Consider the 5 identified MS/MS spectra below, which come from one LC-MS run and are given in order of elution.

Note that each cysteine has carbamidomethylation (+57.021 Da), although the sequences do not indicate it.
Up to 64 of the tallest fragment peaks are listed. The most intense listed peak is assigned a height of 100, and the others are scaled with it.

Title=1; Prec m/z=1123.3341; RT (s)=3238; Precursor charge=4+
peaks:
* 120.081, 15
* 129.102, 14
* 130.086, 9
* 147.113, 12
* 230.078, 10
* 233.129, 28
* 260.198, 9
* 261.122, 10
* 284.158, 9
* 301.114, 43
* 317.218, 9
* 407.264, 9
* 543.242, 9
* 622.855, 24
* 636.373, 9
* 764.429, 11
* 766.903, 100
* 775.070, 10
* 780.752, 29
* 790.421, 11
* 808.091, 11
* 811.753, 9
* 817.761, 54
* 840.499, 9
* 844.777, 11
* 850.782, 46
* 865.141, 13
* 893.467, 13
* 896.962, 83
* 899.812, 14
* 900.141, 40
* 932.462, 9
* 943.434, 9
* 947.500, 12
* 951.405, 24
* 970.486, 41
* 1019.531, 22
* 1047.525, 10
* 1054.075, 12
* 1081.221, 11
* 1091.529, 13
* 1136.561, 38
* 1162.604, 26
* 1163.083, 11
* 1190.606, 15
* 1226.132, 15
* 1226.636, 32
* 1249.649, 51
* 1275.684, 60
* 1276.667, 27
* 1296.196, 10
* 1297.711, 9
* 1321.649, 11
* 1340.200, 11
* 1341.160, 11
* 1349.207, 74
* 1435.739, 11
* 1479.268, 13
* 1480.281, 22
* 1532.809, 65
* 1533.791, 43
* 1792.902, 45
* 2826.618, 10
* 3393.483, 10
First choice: KPAKAESKSFAVGMFKGQLTTDQVFPYPSVLNEEQTQFLK isolated at M+1
Estimated confidence: probable
Interpreted peaks:
* 120.081 = Imm-F
* 129.102 = y1-H2O
* 130.086 = y1-NH3
* 147.113 = y1
* 233.129 = int. PY-CO
* 260.198 = y2
* 261.122 = int. PY
* 284.158 = int. PSV
* 407.264 = y3
* 622.855 = b12^2
* 636.373 = y5
* 764.429 = y6
* 766.903 = y13^2
* 775.070 = b22^3
* 790.421 = b15^2
* 817.761 = b23^3
* 840.499 = b8
* 850.782 = b24^3
* 893.467 = y7
* 896.962 = y15^2
* 899.812 = b25^3
* 900.141 = b25^3 13C
* 970.486 = y16^2
* 1054.075 = b20^2
* 1136.561 = y9
* 1226.132 = b23^2
* 1226.636 = b23^2 13C
* 1249.649 = y10
* 1275.684 = b24^2
* 1340.200 = b25-H2O^2
* 1349.207 = b25^2
* 1435.739 = y12
* 1479.268 = b27^2
* 1532.809 = y13
* 1792.902 = y15

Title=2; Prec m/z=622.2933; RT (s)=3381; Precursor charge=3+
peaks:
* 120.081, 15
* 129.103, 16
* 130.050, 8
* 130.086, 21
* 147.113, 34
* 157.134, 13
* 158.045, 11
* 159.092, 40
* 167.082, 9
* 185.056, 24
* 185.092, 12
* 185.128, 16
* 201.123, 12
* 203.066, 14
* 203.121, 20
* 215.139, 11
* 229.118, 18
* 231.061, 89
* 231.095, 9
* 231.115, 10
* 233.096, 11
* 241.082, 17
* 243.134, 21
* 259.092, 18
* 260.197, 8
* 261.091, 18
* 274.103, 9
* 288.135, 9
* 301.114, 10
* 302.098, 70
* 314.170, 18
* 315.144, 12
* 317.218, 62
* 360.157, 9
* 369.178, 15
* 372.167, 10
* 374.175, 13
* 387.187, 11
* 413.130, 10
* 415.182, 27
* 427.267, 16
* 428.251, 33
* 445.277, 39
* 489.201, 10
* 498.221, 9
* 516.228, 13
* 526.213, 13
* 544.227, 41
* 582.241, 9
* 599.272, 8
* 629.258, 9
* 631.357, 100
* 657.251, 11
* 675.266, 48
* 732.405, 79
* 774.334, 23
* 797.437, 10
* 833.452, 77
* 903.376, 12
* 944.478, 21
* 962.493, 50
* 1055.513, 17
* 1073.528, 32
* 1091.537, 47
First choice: N(deam)DALEMVEETTWQGLK
Estimated confidence: secure
Interpreted peaks:
* 129.103 = y1-H2O
* 130.086 = y1-NH3
* 147.113 = y1
* 157.134 = int. AL-CO
* 159.092 = Imm-W
* 185.128 = int. AL
* 201.123 = int. VE-CO
* 203.066 = a2
* 203.121 = int. MV-CO
* 215.139 = int. LE-CO
* 229.118 = int. VE
* 231.061 = b2
* 231.115 = int. MV
* 233.096 = int. EM-CO
* 241.082 = int. EE-H2O
* 243.134 = int. LE
* 259.092 = int. EE
* 260.197 = y2
* 261.091 = int. EM
* 274.103 = a3
* 288.135 = int. TW
* 302.098 = b3
* 314.170 = int. ALE
* 315.144 = int. WQ
* 317.218 = y3
* 360.157 = int. EMV
* 372.167 = int. WQG
* 374.175 = int. LEM
* 387.187 = a4
* 415.182 = b4
* 427.267 = y4-H2O
* 428.251 = y4-NH3
* 445.277 = y4
* 489.201 = int. EMVE
* 516.228 = a5
* 526.213 = b5-H2O
* 544.227 = b5
* 631.357 = y5
* 657.251 = b6-H2O
* 675.266 = b6
* 732.405 = y6
* 774.334 = b7
* 833.452 = y7
* 903.376 = b8
* 944.478 = y8-H2O
* 962.493 = y8
* 1073.528 = y9-H2O
* 1091.537 = y9

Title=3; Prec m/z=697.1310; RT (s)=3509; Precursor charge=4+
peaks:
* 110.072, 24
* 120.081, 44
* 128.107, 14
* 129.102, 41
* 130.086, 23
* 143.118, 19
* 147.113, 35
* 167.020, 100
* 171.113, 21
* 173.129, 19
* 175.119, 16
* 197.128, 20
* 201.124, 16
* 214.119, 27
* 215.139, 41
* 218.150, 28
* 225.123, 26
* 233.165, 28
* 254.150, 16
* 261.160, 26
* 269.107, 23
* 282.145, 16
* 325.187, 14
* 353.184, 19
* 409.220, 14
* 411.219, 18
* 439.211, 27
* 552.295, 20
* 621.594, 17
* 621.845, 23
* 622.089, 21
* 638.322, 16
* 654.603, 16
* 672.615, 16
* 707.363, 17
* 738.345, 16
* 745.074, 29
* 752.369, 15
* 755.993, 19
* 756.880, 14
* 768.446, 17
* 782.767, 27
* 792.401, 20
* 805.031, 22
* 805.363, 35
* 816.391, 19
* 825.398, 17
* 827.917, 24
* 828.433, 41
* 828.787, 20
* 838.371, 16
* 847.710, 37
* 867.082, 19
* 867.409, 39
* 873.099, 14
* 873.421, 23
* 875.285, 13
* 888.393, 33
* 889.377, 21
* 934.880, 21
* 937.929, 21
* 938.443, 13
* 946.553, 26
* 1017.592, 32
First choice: VAMHILNNGRFGMAAALAGTMRGIIAK isolated at M+1
Estimated confidence: probable
Interpreted peaks:
* 110.072 = Imm-H
* 120.081 = Imm-F
* 129.102 = y1-H2O
* 130.086 = y1-NH3
* 143.118 = a2
* 147.113 = y1
* 171.113 = b2
* 201.124 = y2-NH3
* 214.119 = int. AAA
* 218.150 = y2
* 411.219 = a4
* 439.211 = b4
* 552.295 = b5
* 621.594 = y24^4
* 621.845 = y24^4 13C
* 745.074 = y22^3
* 756.880 = b14^2
* 782.767 = y23^3
* 792.401 = b15^2
* 827.917 = b16^2
* 946.553 = y9
* 1017.592 = y10

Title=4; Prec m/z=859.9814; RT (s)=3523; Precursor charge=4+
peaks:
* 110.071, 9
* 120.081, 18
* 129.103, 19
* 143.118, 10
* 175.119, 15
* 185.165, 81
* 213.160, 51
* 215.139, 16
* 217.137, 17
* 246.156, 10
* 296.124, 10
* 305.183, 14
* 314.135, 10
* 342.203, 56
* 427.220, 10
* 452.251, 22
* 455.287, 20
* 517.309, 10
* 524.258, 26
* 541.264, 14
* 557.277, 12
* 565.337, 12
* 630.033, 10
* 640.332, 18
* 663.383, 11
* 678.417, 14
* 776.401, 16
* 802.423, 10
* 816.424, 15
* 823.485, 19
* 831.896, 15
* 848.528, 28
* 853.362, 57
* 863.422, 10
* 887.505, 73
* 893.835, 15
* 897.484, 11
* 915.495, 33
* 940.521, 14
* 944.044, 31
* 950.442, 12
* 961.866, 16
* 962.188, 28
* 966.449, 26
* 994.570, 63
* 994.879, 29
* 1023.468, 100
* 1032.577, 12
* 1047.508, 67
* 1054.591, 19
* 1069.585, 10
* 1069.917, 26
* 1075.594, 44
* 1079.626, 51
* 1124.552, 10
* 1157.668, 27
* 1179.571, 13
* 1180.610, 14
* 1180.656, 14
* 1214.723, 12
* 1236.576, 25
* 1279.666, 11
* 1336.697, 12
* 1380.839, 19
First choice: LVEIVGM(ox)HDLGVGITLGAHQSIGFKGILLFGTK
Estimated confidence: secure
Interpreted peaks:
* 110.071 = Imm-H
* 120.081 = Imm-F
* 129.103 = y1-H2O
* 185.165 = a2
* 213.160 = b2
* 215.139 = int. IT
* 305.183 = y3
* 342.203 = b3
* 452.251 = y4
* 455.287 = b4
* 565.337 = y5
* 640.332 = b12^2
* 663.383 = y19^3
* 678.417 = y6
* 823.485 = y15^2
* 848.528 = y8
* 887.505 = y17^2
* 893.835 = y26^3
* 944.044 = y18^2
* 961.866 = y28^3
* 994.570 = y19^2
* 994.879 = y29^3
* 1032.577 = y30^3
* 1075.594 = y31^3
* 1079.626 = y21^2
* 1157.668 = y23^2
* 1180.610 = b11
* 1279.666 = b12
* 1336.697 = b13
* 1380.839 = y13

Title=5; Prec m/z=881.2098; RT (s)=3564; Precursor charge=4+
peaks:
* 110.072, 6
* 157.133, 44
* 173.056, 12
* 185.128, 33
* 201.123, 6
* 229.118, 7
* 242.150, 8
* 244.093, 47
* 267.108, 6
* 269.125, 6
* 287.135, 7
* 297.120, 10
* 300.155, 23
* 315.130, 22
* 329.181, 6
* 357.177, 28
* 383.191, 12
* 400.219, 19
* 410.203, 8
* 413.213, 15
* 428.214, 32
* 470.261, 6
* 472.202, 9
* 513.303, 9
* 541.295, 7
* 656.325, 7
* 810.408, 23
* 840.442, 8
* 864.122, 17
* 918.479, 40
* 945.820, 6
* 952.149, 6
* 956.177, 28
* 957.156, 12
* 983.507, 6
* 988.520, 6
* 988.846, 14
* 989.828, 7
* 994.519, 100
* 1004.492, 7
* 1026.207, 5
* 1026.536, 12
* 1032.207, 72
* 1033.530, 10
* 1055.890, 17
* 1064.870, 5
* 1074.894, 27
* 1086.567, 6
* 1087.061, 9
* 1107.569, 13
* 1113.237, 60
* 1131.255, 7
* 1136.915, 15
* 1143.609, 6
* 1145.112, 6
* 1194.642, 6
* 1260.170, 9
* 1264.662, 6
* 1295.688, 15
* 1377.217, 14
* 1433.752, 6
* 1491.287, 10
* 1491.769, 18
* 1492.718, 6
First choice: LADGAIDLYAMVVVLSRASRSLSEGHPTAQHEK
Estimated confidence: secure
Interpreted peaks:
* 110.072 = Imm-H
* 157.133 = a2
* 173.056 = int. DG
* 185.128 = b2
* 201.123 = int. LS
* 229.118 = int. ID
* 242.150 = int. GAI
* 244.093 = int. ADG
* 267.108 = int. HE
* 300.155 = b3
* 315.130 = int. ADGA
* 329.181 = a4
* 357.177 = b4
* 400.219 = a5
* 410.203 = b5-H2O
* 413.213 = y3
* 428.214 = b5
* 513.303 = a6
* 541.295 = b6
* 656.325 = b7
* 810.408 = y7
* 840.442 = y23^3
* 864.122 = y24^3
* 918.479 = y25^3
* 956.177 = y26^3
* 994.519 = b29^3
* 1004.492 = y9
* 1032.207 = y28^3
* 1055.890 = y29^3
* 1074.894 = y30^3
* 1086.567 = b21-NH3^2
* 1087.061 = y20-NH3^2
* 1113.237 = y31^3
* 1136.915 = y32^3
* 1145.112 = y21^2
* 1194.642 = y22^2
* 1260.170 = y23^2
* 1295.688 = y24^2
* 1377.217 = y25^2
* 1433.752 = y26^2
* 1491.287 = b29^2

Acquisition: Sample organism: Homo sapiens. Digested with trypsin. Precursors were fragmented using HCD.